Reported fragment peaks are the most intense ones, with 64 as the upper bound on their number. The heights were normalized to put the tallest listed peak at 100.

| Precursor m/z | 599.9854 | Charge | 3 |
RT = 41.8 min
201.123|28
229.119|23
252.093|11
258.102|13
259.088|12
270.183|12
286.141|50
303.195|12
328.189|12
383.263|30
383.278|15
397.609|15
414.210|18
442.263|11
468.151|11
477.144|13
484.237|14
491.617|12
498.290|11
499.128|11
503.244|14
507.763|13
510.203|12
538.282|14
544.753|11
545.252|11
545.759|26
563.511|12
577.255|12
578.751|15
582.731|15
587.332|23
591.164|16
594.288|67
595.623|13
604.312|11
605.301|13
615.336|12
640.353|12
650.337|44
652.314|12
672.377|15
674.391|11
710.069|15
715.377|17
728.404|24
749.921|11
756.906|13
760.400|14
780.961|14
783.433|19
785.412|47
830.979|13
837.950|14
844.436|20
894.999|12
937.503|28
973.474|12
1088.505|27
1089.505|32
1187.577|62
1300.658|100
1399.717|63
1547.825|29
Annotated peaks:
y5 587.332
y6 715.377
y7 844.436
y8 973.474
y9 1088.505
y9^2 544.753
y10 1187.577
y10^2 594.288
y11 1300.658
y12 1399.717
y13^2 756.906
y14^2 785.412
b2 229.119
b3 286.141
b5 498.290
y7-NH3^2 414.210
a2 201.123
GLV internal 270.183
IVD internal 328.189
LGLV internal 383.263
y9^2 13C 545.252
y9 13C 1089.505
Potential peptides:
1. DLGLVIVDEEQHFGVK (confidence 0.99)
Calculated monoisotopic mass: 1796.9309 Da
Precursor error: +1.9 ppm
Explained intensity: 52%
Residues the ladder does not order: D1-L2, H12-K16

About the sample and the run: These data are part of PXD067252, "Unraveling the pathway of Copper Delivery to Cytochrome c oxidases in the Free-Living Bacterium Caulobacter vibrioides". Material from Caulobacter vibrioides NA1000 was analysed. Conditions of this sample: strain: NA1000; material: whole cells. Proteins were cut into peptides with trypsin. Instrument used: timsTOF Pro.